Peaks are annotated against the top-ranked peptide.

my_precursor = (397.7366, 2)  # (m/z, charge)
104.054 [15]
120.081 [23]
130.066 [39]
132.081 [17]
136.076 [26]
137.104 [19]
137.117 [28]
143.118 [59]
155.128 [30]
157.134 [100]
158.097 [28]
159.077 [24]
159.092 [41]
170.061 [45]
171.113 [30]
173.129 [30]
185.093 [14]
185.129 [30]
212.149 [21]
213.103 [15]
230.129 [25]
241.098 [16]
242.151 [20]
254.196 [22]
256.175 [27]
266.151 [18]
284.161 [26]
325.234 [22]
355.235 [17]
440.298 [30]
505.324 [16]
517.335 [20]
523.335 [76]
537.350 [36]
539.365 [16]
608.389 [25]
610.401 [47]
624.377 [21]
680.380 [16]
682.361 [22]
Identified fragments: 155.128 = y1, 254.196 = y2, 440.298 = y4, 537.350 = y5, 608.389 = y6, 137.117 = y1-H2O, 230.129 = a2, 159.092 = imm. W
Putative IDs: {"WAPSVVK(+8)": "secure"}
Molecular formula: C32[13C]6H59N7[15N]2O9; Calculated mass: 793.4578 Da; Precursor mass error: +1.1 ppm; Matched intensity: 21%; Bonds covered: 5 of 6; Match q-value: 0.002; Precursor neutral mass: 793.459 Da; Residues the ladder does not order: S4-V5

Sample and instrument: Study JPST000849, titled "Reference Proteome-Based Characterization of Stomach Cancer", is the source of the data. The sample comes from Homo sapiens. Experimental condition: strain: MKN-74; material: cells; health: stomach cancer; fraction: fraction 7. Proteins were subjected to digestion with trypsin. Instrument = Q Exactive; fragmentation = HCD.